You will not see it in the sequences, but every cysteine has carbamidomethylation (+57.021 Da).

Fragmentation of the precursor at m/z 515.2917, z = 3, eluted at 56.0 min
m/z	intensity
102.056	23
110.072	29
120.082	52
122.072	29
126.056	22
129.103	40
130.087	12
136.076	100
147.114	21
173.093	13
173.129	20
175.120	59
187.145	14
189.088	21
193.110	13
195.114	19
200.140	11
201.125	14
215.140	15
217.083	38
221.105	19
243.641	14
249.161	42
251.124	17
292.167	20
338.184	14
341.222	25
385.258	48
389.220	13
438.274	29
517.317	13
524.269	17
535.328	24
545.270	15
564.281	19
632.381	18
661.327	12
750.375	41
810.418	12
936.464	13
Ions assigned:
147.114 y1
341.222 y3
438.274 y4
535.328 y5
632.381 y6
217.083 b2
524.269 b5
129.103 y1-H2O
130.087 y1-NH3
189.088 a2
292.167 internal-PPP
389.220 internal-PPPP
102.056 immonium E
ID: SEIPPPPPPPPPPPK
Match probability: 99%
Molecular formula: C75H114N16O19; Calculated monoisotopic mass: 1542.8446 Da; Intensity explained: 30%; Species: Candida albicans

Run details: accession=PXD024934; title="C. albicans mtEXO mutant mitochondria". Species sampled: Candida albicans. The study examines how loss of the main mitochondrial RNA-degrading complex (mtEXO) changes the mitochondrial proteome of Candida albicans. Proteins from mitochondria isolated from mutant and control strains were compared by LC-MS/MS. Recorded for this sample: material: isolated mitochondria; extract: FASP trypsin digest. For digestion, trypsin was used. For these measurements the instrument was LTQ Orbitrap Elite and fragmentation was done by HCD.